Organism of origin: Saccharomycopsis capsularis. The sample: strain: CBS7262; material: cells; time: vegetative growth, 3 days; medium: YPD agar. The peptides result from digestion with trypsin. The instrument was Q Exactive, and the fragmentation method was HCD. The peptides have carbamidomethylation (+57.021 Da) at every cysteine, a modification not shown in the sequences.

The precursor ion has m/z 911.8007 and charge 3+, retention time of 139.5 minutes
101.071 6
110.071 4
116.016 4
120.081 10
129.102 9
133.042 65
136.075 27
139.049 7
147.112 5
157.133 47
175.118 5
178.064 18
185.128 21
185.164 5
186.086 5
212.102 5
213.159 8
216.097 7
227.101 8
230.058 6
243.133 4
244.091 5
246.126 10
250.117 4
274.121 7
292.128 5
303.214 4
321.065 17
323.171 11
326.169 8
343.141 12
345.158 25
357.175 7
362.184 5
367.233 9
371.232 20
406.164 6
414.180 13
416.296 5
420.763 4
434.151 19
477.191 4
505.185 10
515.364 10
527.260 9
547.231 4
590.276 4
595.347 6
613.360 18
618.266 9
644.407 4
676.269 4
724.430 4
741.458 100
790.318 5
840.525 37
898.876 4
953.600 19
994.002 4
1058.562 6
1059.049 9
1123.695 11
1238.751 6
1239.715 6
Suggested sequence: ALCCILENYQTEDGIIVPEVLRK (0.99)
Mods: only the fixed ones
Calculated mass: 2732.3877 Da
Matched intensity: 74%
Bonds covered: 13 of 22
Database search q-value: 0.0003
Protein match: serine--tRNA ligase (DASC09_045240, A0AAV5QRX1)
Residues: 411-433
Neutral mass: 2732.380 Da
Stretches of unproven order: A1-L2, L6-E12, D13-I15
Identified fragments: y6 at 741.458, C(cam) immonium at 133.042, a2 at 157.133, y7 at 840.525, Y immonium at 136.075, b3 at 345.158, b2 at 185.128, y6(2+) at 371.232, int. LCC at 434.151, y8 at 953.600, int. CC at 321.065, int. LC-CO at 246.126, y4 at 515.364, b4 at 505.185, b5 at 618.266, y1-H2O at 129.102, int. IV at 213.159, int. VPE at 326.169, int. PE at 227.101, int. LC at 274.121, int. EN-CO at 216.097, int. LEN at 357.175, y18(2+) at 1058.562, y11 at 1238.751, Q immonium at 101.071, y3 at 416.296, int. YQ at 292.128, y1 at 147.112, int. IV-CO at 185.164, int. EN at 244.091, y7(2+) at 420.763, y2 at 303.214, a5 at 590.276, a4 at 477.191, y5 at 644.407, int. LE at 243.133, y6-NH3 at 724.430, int. LCCI at 547.231